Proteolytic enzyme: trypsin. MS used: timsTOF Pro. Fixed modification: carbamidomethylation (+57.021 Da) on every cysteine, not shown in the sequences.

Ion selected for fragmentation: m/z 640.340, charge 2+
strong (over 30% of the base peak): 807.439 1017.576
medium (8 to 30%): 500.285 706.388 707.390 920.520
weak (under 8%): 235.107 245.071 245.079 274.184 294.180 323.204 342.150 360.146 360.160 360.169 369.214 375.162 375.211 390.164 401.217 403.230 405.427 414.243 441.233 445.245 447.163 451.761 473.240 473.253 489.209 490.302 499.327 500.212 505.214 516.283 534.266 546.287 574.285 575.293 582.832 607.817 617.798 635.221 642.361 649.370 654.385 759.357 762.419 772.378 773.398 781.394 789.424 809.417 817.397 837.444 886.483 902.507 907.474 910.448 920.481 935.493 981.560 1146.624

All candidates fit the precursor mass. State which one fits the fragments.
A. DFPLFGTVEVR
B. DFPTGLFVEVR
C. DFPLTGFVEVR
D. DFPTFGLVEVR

C

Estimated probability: 0.99
Peak labels: a2 at 235.107, y2 at 274.184, b3-H2O at 342.150, b3 at 360.160, int PLTG at 369.214, y3 at 403.230, a4 at 445.245, y8-H2O²⁺ at 451.761, b4 at 473.240, y9-H2O²⁺ at 500.285, int PLTGF at 516.283, b5 at 574.285, y10²⁺ at 582.832, y5 at 649.370, y6 at 706.388, y7-H2O at 789.424, y7 at 807.439, y8-H2O at 902.507, y8 at 920.520, y9 at 1017.576, y10-H2O at 1146.624